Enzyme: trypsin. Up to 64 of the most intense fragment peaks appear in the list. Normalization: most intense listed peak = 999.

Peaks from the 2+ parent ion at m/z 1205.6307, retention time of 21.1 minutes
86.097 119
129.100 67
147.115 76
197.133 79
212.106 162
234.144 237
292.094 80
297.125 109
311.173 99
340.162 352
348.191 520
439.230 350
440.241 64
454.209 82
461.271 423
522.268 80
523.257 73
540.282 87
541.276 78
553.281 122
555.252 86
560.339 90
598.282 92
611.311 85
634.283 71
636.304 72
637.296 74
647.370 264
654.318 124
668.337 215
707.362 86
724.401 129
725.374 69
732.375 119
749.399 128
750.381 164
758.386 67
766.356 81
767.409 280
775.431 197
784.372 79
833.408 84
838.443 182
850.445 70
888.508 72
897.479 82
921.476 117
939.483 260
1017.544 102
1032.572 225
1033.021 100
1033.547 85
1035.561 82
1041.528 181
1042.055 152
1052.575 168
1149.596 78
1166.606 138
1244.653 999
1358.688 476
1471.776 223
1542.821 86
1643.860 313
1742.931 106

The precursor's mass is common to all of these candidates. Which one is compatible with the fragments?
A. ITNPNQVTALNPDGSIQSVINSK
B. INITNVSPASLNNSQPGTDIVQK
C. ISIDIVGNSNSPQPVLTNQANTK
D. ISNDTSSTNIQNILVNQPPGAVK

A, sequence ITNPNQVTALNPDGSIQSVINSK.

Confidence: 0.99
Assigned peaks:
  147.115 y1
  234.144 y2
  348.191 y3
  461.271 y4
  560.339 y5
  647.370 y6
  775.431 y7
  888.508 y8
  1032.572 y10
  1244.653 y12
  1358.688 y13
  1471.776 y14
  1542.821 y15
  1643.860 y16
  1742.931 y17
  1041.528 y20(2+)
  540.282 b5
  668.337 b6
  767.409 b7
  939.483 b9
  1052.575 b10
  1166.606 b11
  129.100 y1-H2O
  1033.021 y20-NH3(2+)
  197.133 b2-H2O
  311.173 b3-H2O
  522.268 b5-H2O
  523.257 b5-NH3
  749.399 b7-H2O
  750.381 b7-NH3
  850.445 b8-H2O
  921.476 b9-H2O
  1035.561 b10-NH3
  1149.596 b11-NH3
  212.106 internal NP
  340.162 internal PNQ
  439.230 internal PNQV
  454.209 internal NPNQ
  598.282 internal PDGSIQ
  611.311 internal PNQVTA
  86.097 Imm-L/I
  440.241 internal PNQV+i